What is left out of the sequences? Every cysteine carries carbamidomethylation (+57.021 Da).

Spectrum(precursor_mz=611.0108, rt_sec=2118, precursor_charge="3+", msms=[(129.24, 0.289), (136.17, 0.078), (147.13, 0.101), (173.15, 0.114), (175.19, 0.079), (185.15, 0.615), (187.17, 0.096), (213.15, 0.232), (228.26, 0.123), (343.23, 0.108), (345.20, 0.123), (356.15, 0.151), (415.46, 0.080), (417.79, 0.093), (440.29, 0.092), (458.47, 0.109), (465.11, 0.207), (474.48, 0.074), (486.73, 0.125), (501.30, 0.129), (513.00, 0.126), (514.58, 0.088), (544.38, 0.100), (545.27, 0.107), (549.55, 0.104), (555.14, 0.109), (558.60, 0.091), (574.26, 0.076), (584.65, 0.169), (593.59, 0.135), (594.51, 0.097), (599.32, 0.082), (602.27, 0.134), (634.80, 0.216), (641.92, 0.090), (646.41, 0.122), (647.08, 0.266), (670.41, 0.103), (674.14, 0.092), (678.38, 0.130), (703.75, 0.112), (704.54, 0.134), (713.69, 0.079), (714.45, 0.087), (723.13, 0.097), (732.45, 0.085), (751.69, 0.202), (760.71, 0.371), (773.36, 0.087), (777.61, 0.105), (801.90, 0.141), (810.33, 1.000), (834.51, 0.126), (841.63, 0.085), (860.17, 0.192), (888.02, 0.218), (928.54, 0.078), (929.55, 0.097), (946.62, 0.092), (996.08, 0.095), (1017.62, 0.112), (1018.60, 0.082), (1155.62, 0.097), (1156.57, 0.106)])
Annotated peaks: 175.19: y1, 544.38: y4, 946.62: y8, 1017.62: y9, 646.41: y11^2, 703.75: y12^2, 760.71: y13^2, 810.33: y14^2, 213.15: b2, 486.73: b9^2, 928.54: y8-H2O, 185.15: a2, 1018.60: y9+i
Peptide call: LVVLDHHASSIDQLKR (confidence 0.99)
Mods: none
Formula: C80H135N25O24
Calculated monoisotopic mass: 1830.0112 Da
Error: -0.3 ppm
Matched intensity: 33%
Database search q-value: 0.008
Measured neutral mass: 1830.011 Da

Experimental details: The sample was prepared from Methylorubrum extorquens PA1. The digest was prepared with trypsin. Spectra were acquired by HCD fragmentation; the instrument was Orbitrap Fusion. Expect fragment mass errors of up to 0.5 m/z.